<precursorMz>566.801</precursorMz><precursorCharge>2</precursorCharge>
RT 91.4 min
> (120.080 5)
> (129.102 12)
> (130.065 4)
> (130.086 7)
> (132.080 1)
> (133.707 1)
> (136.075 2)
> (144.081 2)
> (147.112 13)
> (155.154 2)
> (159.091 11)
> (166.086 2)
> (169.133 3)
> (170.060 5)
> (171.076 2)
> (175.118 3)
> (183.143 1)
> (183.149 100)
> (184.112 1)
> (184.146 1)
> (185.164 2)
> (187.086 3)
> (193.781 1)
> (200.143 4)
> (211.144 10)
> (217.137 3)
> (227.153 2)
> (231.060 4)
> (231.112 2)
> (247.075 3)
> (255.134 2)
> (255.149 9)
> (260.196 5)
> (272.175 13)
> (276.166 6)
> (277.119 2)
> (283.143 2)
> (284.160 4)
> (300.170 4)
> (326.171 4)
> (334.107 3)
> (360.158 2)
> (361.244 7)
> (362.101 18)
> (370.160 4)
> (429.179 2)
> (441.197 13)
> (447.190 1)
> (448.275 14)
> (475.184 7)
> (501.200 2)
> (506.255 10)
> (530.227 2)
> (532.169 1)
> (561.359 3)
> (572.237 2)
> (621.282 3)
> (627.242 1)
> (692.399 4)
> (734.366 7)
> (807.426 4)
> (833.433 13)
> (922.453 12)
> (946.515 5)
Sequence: WLVLDTETR - 99%
PTMs: none; Monoisotopic mass: 1131.5924 Da; Explained intensity: 18%; Cleavages seen: 7 of 8; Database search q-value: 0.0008
Explained peaks: imm. W at 159.091; y1 at 175.118; a2 at 272.175; y2 at 276.166; b2 at 300.170; y4 at 506.255; y5 at 621.282; y6 at 734.366; y7 at 833.433; y8 at 946.515

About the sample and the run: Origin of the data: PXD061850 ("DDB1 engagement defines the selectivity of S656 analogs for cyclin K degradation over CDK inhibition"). This one is from Homo sapiens. The study characterises S656, a molecular glue degrader that drives CRL4-dependent degradation of cyclin K, found in a phenotypic screen of primary acute myeloid leukemia specimens. Whole-proteome mass spectrometry compared OCI-AML5 cells treated for 5 hours with 8 µM S656 or DMSO vehicle in biological triplicate. Sample conditions: strain: OCI-AML5; material: cells. The protease here was trypsin. The spectra come from Q Exactive HF, and fragmentation was by HCD.